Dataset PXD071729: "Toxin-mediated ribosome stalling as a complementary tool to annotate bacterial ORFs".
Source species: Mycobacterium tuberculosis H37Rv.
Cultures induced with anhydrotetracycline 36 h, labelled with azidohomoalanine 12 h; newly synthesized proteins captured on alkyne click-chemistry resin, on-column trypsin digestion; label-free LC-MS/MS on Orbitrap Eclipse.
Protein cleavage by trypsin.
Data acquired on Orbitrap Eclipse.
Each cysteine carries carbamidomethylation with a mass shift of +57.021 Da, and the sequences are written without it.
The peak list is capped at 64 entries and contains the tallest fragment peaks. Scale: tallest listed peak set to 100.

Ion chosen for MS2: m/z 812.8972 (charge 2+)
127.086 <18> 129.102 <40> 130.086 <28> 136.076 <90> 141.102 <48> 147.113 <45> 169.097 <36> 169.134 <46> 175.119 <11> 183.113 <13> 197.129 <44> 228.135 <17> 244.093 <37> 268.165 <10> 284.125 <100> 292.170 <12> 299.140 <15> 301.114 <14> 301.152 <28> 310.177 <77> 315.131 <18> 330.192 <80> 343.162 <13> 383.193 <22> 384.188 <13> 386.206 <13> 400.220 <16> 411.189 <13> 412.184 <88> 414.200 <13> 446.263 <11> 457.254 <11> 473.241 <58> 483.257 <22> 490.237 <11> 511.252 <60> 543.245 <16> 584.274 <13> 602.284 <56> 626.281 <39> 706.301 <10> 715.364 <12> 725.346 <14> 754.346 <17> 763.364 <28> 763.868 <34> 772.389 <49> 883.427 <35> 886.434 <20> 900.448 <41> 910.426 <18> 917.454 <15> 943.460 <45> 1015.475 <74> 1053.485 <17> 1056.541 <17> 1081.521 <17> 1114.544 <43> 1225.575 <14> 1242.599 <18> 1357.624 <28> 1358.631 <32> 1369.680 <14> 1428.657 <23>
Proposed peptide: VPADQVDQGIEYYK - 0.99
PTMs: none | Elemental formula: C73H109N17O25 | Theoretical neutral mass: 1623.7781 Da | Error: +1.1 ppm | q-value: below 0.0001 | Protein: Uncharacterized protein Rv2557 (Rv2557, P9WLA5) | Protein positions: 131-144 | Organism: Mycobacterium tuberculosis | Neutral mass: 1623.780 Da
Fragment ions: 284.125 is int. PAD; 136.076 is imm(Y); 412.184 is int. PADQ; 310.177 is y2; 1015.475 is y8; 511.252 is b5; 473.241 is y3; 602.284 is y4; 772.389 is y6; 141.102 is int. PA-CO; 169.134 is a2; 147.113 is y1; 197.129 is b2; 1114.544 is y9; 900.448 is y7; 129.102 is y1-H2O; 626.281 is int. PADQVD; 244.093 is int. DQ; 169.097 is int. PA; 883.427 is y7-NH3; 763.868 is y13++ iso1; 1358.631 is y11 iso1; 1357.624 is y11; 130.086 is y1-NH3; 763.364 is y13++; 1428.657 is y12; 383.193 is b4; 483.257 is a5; 1242.599 is y10; 910.426 is b9; 315.131 is int. ADQ; 228.135 is int. QV; 301.114 is int. DQG; 1225.575 is y10-NH3; 725.346 is b7; 584.274 is y4-H2O; 414.200 is int. ADQV; 343.162 is int. DQV; 715.364 is y5; 268.165 is b3